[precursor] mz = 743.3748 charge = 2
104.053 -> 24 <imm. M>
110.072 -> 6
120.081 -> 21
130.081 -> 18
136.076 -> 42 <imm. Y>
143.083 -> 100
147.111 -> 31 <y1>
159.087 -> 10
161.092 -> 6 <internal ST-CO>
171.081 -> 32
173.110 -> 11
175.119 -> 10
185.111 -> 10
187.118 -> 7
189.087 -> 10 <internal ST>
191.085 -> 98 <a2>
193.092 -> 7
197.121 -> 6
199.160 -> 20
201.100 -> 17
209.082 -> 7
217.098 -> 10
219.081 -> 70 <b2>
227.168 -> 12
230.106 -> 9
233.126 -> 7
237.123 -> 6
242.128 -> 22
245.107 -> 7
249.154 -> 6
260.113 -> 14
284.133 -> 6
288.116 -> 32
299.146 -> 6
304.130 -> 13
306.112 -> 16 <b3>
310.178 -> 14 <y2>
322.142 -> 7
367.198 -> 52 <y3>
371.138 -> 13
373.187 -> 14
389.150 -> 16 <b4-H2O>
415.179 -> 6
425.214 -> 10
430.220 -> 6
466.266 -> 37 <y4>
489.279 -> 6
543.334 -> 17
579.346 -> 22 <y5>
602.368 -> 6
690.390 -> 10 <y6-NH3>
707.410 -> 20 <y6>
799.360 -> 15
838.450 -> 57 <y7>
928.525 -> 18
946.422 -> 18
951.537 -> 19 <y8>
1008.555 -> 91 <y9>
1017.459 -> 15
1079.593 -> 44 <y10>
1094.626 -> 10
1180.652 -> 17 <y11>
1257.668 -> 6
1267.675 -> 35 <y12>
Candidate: SMSTAGLMQLVGYK, probability 99%
Modified residues: none | Error: -1.1 ppm | Backbone bonds with an ion: 12 of 13 | Neutral mass: 1484.735 Da | Residues whose order the peaks leave open: S1-M2

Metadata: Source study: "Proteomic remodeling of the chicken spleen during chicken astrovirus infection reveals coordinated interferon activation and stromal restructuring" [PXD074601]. The sample analysed here came from Gallus gallus. Conditions of this sample: strain: specific-pathogen-free White Leghorn; material: spleen; time: 4 days post-infection. The peptides come from proteins digested with trypsin. Run on Q Exactive.